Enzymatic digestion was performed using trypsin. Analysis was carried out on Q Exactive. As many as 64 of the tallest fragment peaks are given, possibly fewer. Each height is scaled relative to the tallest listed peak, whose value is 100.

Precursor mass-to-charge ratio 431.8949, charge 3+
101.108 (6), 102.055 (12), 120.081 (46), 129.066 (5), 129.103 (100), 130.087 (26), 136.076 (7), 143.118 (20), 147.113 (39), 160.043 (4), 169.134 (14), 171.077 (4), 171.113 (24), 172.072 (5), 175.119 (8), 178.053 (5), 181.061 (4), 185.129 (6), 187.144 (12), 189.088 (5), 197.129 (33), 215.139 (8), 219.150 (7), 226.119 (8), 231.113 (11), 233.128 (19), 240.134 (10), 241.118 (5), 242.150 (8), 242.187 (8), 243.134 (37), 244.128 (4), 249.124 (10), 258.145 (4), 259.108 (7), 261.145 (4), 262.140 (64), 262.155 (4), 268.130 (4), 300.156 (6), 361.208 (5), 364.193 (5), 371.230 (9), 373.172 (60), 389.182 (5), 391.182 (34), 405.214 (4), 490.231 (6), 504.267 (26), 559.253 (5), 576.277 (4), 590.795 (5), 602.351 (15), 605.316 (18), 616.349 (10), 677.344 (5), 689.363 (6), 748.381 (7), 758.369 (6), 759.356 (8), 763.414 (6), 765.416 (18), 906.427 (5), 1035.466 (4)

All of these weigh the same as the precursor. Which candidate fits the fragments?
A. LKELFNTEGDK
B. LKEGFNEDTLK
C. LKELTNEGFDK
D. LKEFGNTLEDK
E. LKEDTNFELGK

D
Matched b and y fragment ions: 5 for A, 6 for B, 5 for C, 9 for D and 4 for E.

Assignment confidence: 99%
Identified fragments: immonium K (101.11), immonium E (102.06), immonium F (120.08), y1-H2O+ (129.10), y1-NH3+ (130.09), y1+ (147.11), internal GN (172.07), internal TL-CO (187.14), internal TL-H2O (197.13), internal TL (215.14), internal KE-H2O (240.13), b2+ (242.19), internal LE (243.13), y2-H2O+ (244.13), internal KE (258.15), y2+ (262.14), b3+ (371.23), y3-H2O+ (373.17), y3+ (391.18), internal KEF (405.21), y4+ (504.27), y10++ (590.80), y5+ (605.32), b6+ (689.36), y7-H2O+ (758.37), y7-NH3+ (759.36), y8-NH3+ (906.43), y9-NH3+ (1035.47)